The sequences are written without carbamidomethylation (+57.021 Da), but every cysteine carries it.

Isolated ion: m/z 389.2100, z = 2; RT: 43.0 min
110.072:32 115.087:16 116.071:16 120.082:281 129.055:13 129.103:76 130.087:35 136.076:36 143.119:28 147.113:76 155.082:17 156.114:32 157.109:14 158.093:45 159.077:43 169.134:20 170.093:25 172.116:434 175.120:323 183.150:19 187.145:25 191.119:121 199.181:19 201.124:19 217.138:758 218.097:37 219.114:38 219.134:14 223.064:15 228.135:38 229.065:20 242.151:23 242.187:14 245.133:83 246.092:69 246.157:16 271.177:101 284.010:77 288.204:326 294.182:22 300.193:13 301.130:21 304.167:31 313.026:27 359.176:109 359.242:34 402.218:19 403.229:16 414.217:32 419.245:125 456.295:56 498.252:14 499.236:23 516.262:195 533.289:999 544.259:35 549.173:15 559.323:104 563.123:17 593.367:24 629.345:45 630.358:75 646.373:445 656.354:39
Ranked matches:
* MLNMIR, confident
Modified residues: none; Elemental formula: C32H60N10O8S2; Error: +2.2 ppm; Cleavages seen: 5 of 5; Organism: Homo sapiens; Neutral mass: 776.405 Da; Order taken from the database: none
Explained peaks:
y4: 533.289
a2: 217.138
y5: 646.373
y2: 288.204
y1: 175.120
y4-NH3: 516.262
y3: 419.245
b3: 359.176
y2-NH3: 271.177
b2: 245.133
int(NM): 246.092
y1-NH3: 158.093
y5-NH3: 629.345
int(LN): 228.135
int(NM-CO): 218.097
y3-NH3: 402.218
y1-H2O: 157.109

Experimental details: Sample from Homo sapiens. The proteins had been digested by trypsin. Fragmentation mode: HCD.